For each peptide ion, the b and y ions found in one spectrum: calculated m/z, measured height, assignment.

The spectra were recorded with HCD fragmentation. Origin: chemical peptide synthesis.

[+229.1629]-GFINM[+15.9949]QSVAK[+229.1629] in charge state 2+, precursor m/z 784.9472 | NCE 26
376.276,100 (y1+)
434.260,33 (b2+)
447.313,67 (y2+)
547.344,67 (b3+)
633.413,33 (y4+)
761.472,33 (y5+)
1022.550,33 (y7+)
1193.619,33 (b9+)

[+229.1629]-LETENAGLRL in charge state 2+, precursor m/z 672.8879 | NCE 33
288.203,6 (y2+)
343.254,55 (b1+)
401.287,3 (y3+)
458.309,9 (y4+)
472.297,50 (b2+)
529.346,9 (y5+)
573.345,12 (b3+)
607.341,100 (b9++)
643.389,53 (y6+)
702.387,41 (b4+)
772.431,8 (y7+)
816.430,22 (b5+)
873.479,28 (y8+)
887.467,17 (b6+)
944.489,36 (b7+)
1002.521,34 (y9+)
1057.573,15 (b8+)

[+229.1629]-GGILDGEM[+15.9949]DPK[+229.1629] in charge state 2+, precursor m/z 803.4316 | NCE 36
287.192,2 (b1+)
344.213,4 (b2+)
376.276,4 (y1+)
457.297,8 (b3+)
473.328,100 (y2+)
570.381,5 (b4+)
588.355,2 (y3+)
685.408,22 (b5+)
742.430,2 (b6+)
871.472,5 (b7+)
921.455,2 (y6+)
1133.535,8 (b9+)

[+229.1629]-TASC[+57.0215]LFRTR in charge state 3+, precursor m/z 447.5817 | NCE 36
175.119,100 (y1+)
216.638,4 (y3++)
276.167,23 (y2+)
331.218,17 (b1+)
346.714,7 (y5++)
402.255,37 (b2+)
470.245,9 (y7++)
489.287,72 (b3+)
505.764,24 (y8++)
533.289,10 (b7++)
579.336,6 (y4+)
583.813,13 (b8++)
649.318,50 (b4+)
692.420,7 (y5+)
762.402,15 (b5+)
939.483,5 (y7+)

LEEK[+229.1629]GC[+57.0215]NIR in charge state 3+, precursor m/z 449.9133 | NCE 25
175.119,5 (y1+)
243.134,24 (b2+)
288.203,1 (y2+)
365.221,5 (b4++)
372.177,2 (b3+)
402.246,5 (y3+)
488.782,29 (y6++)
553.303,100 (y7++)
562.277,4 (y4+)
617.824,55 (y8++)
619.298,24 (y5+)

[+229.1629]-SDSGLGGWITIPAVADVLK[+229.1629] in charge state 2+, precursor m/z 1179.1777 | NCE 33
317.202,4 (b1+)
376.276,37 (y1+)
432.229,21 (b2+)
489.360,18 (y2+)
519.261,6 (b3+)
576.283,11 (b4+)
588.428,31 (y3+)
689.367,17 (b5+)
703.455,11 (y4+)
746.388,11 (b6+)
774.492,15 (y5+)
803.410,20 (b7+)
873.561,7 (y6+)
891.540,2 (y15++)
944.598,3 (y7+)
989.489,34 (b8+)
1021.080,1 (y18++)
1041.651,100 (y8+)
1102.573,30 (b9+)
1154.735,10 (y9+)
1203.621,35 (b10+)
1255.782,21 (y10+)
1316.705,34 (b11+)
1368.866,11 (y11+)
1484.795,3 (b13+)
1554.946,2 (y12+)
1583.863,2 (b14+)
1611.967,3 (y13+)
1668.989,5 (y14+)
1769.927,4 (b16+)
1839.094,1 (y16+)
1868.996,1 (b17+)
1926.126,2 (y17+)
1982.080,2 (b18+)

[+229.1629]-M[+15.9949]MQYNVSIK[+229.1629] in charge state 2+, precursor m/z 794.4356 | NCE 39
376.276,100 (y1+)
377.206,7 (b1+)
489.360,33 (y2+)
508.246,8 (b2+)
576.392,68 (y3+)
636.305,8 (b3+)
675.460,21 (y4+)
789.503,22 (y5+)
799.368,4 (b4+)
913.411,6 (b5+)
952.567,14 (y6+)
1012.479,2 (b6+)
1080.625,6 (y7+)
1099.511,1 (b7+)
1211.666,3 (y8+)

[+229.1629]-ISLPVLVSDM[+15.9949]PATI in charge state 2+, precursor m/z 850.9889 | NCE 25
233.150,14 (y2+)
304.187,2 (y3+)
343.254,4 (b1+)
401.239,100 (y4+)
430.286,3 (b2+)
543.370,26 (b3+)
548.275,6 (y5+)
640.423,1 (b4+)
663.302,1 (y6+)
739.492,29 (b5+)
750.334,12 (y7+)
849.402,4 (y8+)
852.576,45 (b6+)
951.644,99 (b7+)
962.486,3 (y9+)
1038.676,14 (b8+)
1153.703,22 (b9+)
1158.608,2 (y11+)
1300.738,73 (b10+)

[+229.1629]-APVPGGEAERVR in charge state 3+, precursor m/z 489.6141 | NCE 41
175.119,40 (y1+)
215.648,9 (y3++)
274.187,7 (y2+)
280.169,2 (y4++)
301.207,100 (b1+)
315.688,19 (y5++)
380.209,3 (y6++)
398.260,24 (b2+)
408.720,3 (y7++)
430.288,5 (y3+)
485.757,59 (y9++)
497.328,65 (b3+)
535.291,4 (y10++)
559.331,2 (y4+)
583.817,17 (y11++)
597.327,6 (b10++)
630.368,6 (y5+)
646.862,3 (b11++)
651.403,3 (b5+)
708.424,4 (b6+)
759.411,1 (y6+)
816.432,3 (y7+)
837.467,3 (b7+)
873.454,7 (y8+)
970.506,17 (y9+)

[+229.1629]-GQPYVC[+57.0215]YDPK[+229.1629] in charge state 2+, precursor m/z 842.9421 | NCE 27
287.192,2 (b1+)
376.276,2 (y1+)
415.250,16 (b2+)
473.328,100 (y2+)
588.355,2 (y3+)
635.821,1 (y8++)
675.366,2 (b4+)
774.435,4 (b5+)
911.449,2 (y5+)
934.465,1 (b6+)
1212.556,25 (b8+)
1270.634,3 (y8+)

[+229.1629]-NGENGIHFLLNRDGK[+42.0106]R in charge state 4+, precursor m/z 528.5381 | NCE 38
175.119,17 (y1+)
344.213,7 (b1+)
394.212,1 (y6++)
401.235,9 (b2+)
402.246,23 (y3+)
433.242,43 (y10+++)
450.754,10 (y7++)
470.937,1 (y11+++)
476.246,15 (b7++)
507.296,38 (y8++)
517.273,8 (y4+)
527.958,3 (y13+++)
530.277,28 (b3+)
549.780,6 (b8++)
580.830,100 (y9++)
606.322,5 (b9++)
644.320,14 (b4+)
646.345,2 (b15+++)
649.360,79 (y10++)
701.342,65 (b5+)
705.902,3 (y11++)
734.413,5 (y12++)
787.417,7 (y6+)
791.434,5 (y13++)
814.426,20 (b6+)
884.466,4 (y15++)

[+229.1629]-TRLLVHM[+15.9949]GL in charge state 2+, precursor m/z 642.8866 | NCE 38
132.102,3 (y1+)
189.123,4 (y2+)
331.218,2 (b1+)
336.159,10 (y3+)
357.247,6 (b4++)
406.781,8 (b5++)
473.218,9 (y4+)
475.311,100 (b6++)
487.319,5 (b2+)
548.829,16 (b7++)
572.286,2 (y5+)
577.339,6 (b8++)
600.403,3 (b3+)
713.487,11 (b4+)
812.556,27 (b5+)
949.614,12 (b6+)